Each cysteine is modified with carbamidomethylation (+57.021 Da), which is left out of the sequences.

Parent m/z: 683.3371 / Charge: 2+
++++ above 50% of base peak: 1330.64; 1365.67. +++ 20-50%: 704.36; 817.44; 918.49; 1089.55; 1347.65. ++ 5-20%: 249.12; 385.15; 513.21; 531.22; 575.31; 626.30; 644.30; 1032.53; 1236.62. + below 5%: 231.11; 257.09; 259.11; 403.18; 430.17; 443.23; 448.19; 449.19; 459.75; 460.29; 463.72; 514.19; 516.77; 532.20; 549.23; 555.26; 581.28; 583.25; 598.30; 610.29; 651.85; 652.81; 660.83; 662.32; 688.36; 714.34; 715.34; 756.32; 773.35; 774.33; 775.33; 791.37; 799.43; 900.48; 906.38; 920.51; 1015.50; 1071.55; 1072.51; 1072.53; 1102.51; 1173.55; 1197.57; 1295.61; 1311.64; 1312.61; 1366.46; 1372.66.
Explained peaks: 1365.67: parent, 704.36: y5, 817.44: y6, 1089.55: y9, 918.49: y7, 575.31: y4, 531.22: b5-H2O, 1032.53: y8, 1236.62: y10, 644.30: b6-H2O, 249.12: a2, 1072.53: y9-NH3, 460.29: y3, 549.23: b5, 900.48: y7-H2O, 662.32: b6, 1071.55: y9-H2O, 448.19: b4, 799.43: y6-H2O, 459.75: y7^2, 610.29: y10-NH3^2, 516.77: y8^2, 774.33: b7-NH3, 430.17: b4-H2O, 1173.55: b10-H2O, 532.20: b5-NH3, 1102.51: b9-H2O, 773.35: b7-H2O, 1015.50: y8-NH3, 791.37: b7, 906.38: b8
Peptide call: EFGNTLEDK[+86.0368]AR
Est. probability: 90%
Mods: hydroxyisobutyrylation on K9 | Formula: C58H92N16O22 | Calculated mass: 1364.6572 Da | Source protein: Apolipoprotein C-I (Apoc1, P34928) | Location: 43-53 | Species: Mus musculus | Residues the ladder does not order: K9-R11

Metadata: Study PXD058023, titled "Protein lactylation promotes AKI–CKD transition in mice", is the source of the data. The analysed material came from Mus musculus. The digestion used trypsin. Measurements were performed with timsTOF Pro as the instrument. The peak lists were processed by MaxQuant, which moves fragments of known charge to their 1+ m/z.